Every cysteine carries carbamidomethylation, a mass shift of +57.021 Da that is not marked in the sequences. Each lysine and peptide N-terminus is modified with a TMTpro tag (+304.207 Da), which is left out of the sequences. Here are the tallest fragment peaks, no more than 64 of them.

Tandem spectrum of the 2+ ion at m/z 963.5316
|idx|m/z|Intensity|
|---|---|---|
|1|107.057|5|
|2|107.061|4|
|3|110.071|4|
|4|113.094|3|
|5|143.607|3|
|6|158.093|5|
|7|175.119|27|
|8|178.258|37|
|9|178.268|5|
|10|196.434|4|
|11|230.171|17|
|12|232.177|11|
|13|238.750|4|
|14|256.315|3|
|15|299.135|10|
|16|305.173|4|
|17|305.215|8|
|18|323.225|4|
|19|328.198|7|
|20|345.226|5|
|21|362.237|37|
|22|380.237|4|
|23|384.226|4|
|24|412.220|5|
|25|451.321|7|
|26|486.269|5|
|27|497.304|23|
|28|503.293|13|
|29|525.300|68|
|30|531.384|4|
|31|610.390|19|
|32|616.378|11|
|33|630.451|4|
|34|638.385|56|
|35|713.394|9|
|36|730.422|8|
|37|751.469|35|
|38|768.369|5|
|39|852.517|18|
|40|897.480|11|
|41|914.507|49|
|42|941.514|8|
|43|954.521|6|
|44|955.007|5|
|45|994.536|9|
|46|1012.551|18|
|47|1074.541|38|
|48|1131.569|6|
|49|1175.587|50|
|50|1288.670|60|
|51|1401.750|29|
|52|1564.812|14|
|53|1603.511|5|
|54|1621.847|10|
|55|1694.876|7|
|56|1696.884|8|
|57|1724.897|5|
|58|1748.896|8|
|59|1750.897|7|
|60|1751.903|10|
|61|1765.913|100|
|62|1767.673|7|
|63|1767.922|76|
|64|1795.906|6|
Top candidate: GYILTCPSNLGTGLR (99%)
PTMs: only the fixed ones
Monoisotopic mass: 1925.0365 Da
Mass error: +6.3 ppm
Matched intensity: 62%
Bond coverage: 11 of 14
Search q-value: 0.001
Cleavage: one end was not made by the enzyme
Residues the ladder does not order: P7-S8, G11-T12, G13-L14
Annotation:
175.119: y1
345.226: y3
503.293: y5
616.378: y6
730.422: y7
914.507: y9
1074.541: y10
1175.587: y11
1288.670: y12
1401.750: y13
1564.812: y14
362.237: b1
525.300: b2
638.385: b3
751.469: b4
852.517: b5
1012.551: b6
158.093: y1-NH3
328.198: y3-NH3
486.269: y5-NH3
713.394: y7-NH3
897.480: y9-NH3
994.536: b6-H2O
497.304: a2
610.390: a3
954.521: prec-H2O++
955.007: prec-NH3++
299.135: int. PSN
412.220: int. PSNL
305.215: tag ion

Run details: The sample was obtained from Mus musculus. The peptides come from proteins digested with trypsin. Acquisition: HCD on Orbitrap Fusion Lumos.